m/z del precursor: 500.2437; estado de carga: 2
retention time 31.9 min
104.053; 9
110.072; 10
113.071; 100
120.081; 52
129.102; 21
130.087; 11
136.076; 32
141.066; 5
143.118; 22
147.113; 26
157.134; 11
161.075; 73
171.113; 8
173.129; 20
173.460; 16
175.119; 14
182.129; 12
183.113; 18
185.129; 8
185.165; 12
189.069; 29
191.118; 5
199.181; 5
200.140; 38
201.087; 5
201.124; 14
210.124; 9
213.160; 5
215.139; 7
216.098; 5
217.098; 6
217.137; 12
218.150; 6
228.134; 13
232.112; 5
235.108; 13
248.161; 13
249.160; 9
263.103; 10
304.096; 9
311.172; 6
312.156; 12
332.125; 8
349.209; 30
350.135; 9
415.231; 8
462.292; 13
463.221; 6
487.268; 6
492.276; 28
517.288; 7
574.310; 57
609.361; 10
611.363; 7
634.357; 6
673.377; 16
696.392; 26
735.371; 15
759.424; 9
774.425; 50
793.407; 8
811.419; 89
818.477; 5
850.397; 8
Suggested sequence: GMDSFITTK
Estimated confidence: secure
Modified residues: none; Formula: C43H70N10O15S; Calculated monoisotopic mass: 998.4743 Da; Error: -1.4 ppm; Bond coverage: 7 of 8; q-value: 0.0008; Residues whose order the peaks leave open: G1-M2
Assigned peaks:
| m/z | ion |
|---|---|
| 147.113 | y(1) |
| 248.161 | y(2) |
| 349.209 | y(3) |
| 462.292 | y(4) |
| 609.361 | y(5) |
| 696.392 | y(6) |
| 811.419 | y(7) |
| 189.069 | b(2) |
| 304.096 | b(3) |
| 129.102 | y(1)-18 |
| 130.087 | y(1)-17 |
| 793.407 | y(7)-18 |
| 463.221 | y(8)-17^2+ |
| 161.075 | a(2) |
| 332.125 | int. DSF-18 |
| 350.135 | int. DSF |
| 104.053 | imm(M) |
| 120.081 | imm(F) |

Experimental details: Cecal microbial cells incubated anaerobically at 37 °C in 10-fold diluted Gifu medium with 4 g/l inulin or U-13C-inulin; proteins trypsin-digested; label-free DDA LC-MS/MS on Orbitrap Fusion. The protease used was trypsin. Tandem mass spectra were obtained on Orbitrap Fusion by means of HCD fragmentation.